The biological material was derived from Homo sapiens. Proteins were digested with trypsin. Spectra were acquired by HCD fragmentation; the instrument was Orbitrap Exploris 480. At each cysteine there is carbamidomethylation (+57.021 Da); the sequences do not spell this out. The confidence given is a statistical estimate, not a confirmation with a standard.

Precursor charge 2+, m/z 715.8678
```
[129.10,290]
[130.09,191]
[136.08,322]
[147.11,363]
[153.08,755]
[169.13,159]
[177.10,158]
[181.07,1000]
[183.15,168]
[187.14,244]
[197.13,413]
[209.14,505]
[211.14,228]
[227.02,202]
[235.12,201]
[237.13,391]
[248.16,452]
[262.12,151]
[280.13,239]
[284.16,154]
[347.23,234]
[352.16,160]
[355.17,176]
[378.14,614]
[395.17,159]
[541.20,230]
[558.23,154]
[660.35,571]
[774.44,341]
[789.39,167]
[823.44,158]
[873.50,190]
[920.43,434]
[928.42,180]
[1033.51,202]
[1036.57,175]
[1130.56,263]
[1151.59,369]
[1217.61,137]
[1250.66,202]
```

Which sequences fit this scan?
* (+43.01)-HVDYVADQIVTK, very likely, 90%

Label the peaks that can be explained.
129.10 [y1-H2O+] | 130.09 [y1-NH3+] | 136.08 [imm(Y)] | 147.11 [y1+] | 153.08 [a1+] | 181.07 [b1+] | 248.16 [y2+] | 347.23 [y3+] | 395.17 [b3+] | 558.23 [b4+] | 774.44 [y7+] | 873.50 [y8+] | 1036.57 [y9+] | 1151.59 [y10+] | 1250.66 [y11+]

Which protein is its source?
DNA topoisomerase 2-alpha (TOP2A, P11388), residues 325 to 336.

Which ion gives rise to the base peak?
m/z: 181.07 | Ion: b1+ | Description: the first residue (H), charge 1+

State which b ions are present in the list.
b1, b3 and b4.

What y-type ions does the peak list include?
y1, y2, y3, y7, y8, y9, y10 and y11.